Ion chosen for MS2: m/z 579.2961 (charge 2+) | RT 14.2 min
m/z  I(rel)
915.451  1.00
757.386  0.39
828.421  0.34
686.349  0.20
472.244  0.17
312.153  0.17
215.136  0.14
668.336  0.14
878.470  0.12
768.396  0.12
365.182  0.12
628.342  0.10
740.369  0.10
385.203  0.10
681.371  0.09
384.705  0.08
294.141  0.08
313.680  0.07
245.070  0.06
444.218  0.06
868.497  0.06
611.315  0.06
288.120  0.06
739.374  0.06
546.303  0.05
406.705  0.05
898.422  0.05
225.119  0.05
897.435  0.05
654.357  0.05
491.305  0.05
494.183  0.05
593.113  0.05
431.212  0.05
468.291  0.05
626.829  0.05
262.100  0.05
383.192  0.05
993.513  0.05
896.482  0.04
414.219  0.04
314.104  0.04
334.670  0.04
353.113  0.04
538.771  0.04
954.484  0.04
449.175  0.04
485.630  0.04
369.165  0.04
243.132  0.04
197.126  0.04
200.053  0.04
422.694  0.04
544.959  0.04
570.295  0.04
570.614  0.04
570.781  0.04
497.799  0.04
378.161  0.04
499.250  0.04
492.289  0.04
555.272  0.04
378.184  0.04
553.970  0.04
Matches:
1. ELSAERPLNE (confidence 0.99)
PTMs: none
Chemical formula: C48H80N14O19
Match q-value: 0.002
Taxon: Mus musculus
Precursor neutral mass: 1156.578 Da
Order taken from the database: E1-L2, P7-L8, N9-E10
Fragment matches:
m/z 915.451: y8
m/z 757.386: y6
m/z 828.421: y7
m/z 686.349: b6
m/z 472.244: y4
m/z 312.153: b3-18
m/z 215.136: a2
m/z 668.336: b6-18
m/z 878.470: b8-18
m/z 628.342: y5
m/z 740.369: y6-17
m/z 444.218: int(SAER)
m/z 611.315: y5-17
m/z 288.120: int(SAE)
m/z 739.374: y6-18
m/z 898.422: y8-17
m/z 897.435: y8-18
m/z 262.100: y2
m/z 383.192: b4-18
m/z 993.513: b9-17
m/z 896.482: b8
m/z 334.670: b6-18^2+
m/z 243.132: b2
m/z 570.295: precursor-18^2+
m/z 570.781: precursor-17^2+

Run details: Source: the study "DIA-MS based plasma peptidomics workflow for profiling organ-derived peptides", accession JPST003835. Organism: Mus musculus. Conditions of this sample: material: cerebellum; extract: endogenous peptide extract. Enzyme: none (no digestion step). The data come from timsTOF HT.